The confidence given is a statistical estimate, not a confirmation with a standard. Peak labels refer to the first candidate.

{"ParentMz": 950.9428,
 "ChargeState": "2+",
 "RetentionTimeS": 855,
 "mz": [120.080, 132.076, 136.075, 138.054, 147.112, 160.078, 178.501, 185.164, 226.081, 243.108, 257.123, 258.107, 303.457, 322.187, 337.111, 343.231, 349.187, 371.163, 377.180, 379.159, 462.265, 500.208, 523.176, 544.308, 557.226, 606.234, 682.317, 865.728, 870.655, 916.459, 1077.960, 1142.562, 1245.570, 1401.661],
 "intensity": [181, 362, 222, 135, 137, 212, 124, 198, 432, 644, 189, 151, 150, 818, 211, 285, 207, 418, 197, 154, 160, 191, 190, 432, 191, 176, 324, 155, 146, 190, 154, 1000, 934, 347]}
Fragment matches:
147.112,y1
343.231,y3
544.308,y5
1142.562,y11
1245.570,y12
1401.661,y14
243.108,b2
371.163,b3
500.208,b4
557.226,b5
226.081,b2-NH3
257.123,int. QQ
258.107,int. QE
Potential peptides: {"NQQEGVCPEGSIDNSPVK": "99%"}
Calculated monoisotopic mass: 1899.8633 Da
Error: +4.1 ppm
Share of listed intensity explained: 53%
Precursor neutral mass: 1899.871 Da
Order not shown by the fragments: N1-Q2, P8-D13, N14-S15, P16-V17

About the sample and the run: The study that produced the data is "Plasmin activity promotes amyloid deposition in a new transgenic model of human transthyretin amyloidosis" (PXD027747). Taxonomy: Mus musculus. Peptides were produced with trypsin as the protease. The spectra come from Q Exactive, and fragmentation was by HCD.